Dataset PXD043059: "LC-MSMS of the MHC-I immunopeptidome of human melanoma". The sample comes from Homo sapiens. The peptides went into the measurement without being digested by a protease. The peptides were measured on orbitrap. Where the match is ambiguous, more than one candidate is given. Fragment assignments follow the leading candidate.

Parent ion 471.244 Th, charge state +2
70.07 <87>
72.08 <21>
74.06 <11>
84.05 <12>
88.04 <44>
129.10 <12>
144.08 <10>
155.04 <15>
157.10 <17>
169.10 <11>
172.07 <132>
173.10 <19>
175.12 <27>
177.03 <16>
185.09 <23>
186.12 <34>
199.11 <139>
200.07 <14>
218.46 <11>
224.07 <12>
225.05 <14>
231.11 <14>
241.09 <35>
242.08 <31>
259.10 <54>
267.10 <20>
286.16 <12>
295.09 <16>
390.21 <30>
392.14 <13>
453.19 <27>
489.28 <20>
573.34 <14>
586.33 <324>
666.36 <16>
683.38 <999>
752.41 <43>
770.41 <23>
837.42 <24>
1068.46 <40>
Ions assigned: 175.12 y1 | 390.21 y3 | 489.28 y4 | 586.33 y5 | 683.38 y6 | 770.41 y7 | 172.07 b2 | 259.10 b3 | 666.36 y6-NH3 | 752.41 y7-H2O | 155.04 b2-NH3 | 241.09 b3-H2O | 242.08 b3-NH3 | 144.08 a2 | 231.11 a3 | 157.10 int SP-CO | 185.09 int SP | 70.07 Imm-P | 72.08 Imm-V | 84.05 Imm-Q-NH3
Peptide: NGSPPVSQR [very high, 99%]
Modifications: none | Share of listed intensity explained: 79% | Bond coverage: 6 of 8 | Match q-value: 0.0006 | From protein: MAX gene-associated protein (MGA, Q8IWI9) | Protein positions: 1728-1736 | Organism: Homo sapiens | Precursor neutral mass: 940.473 Da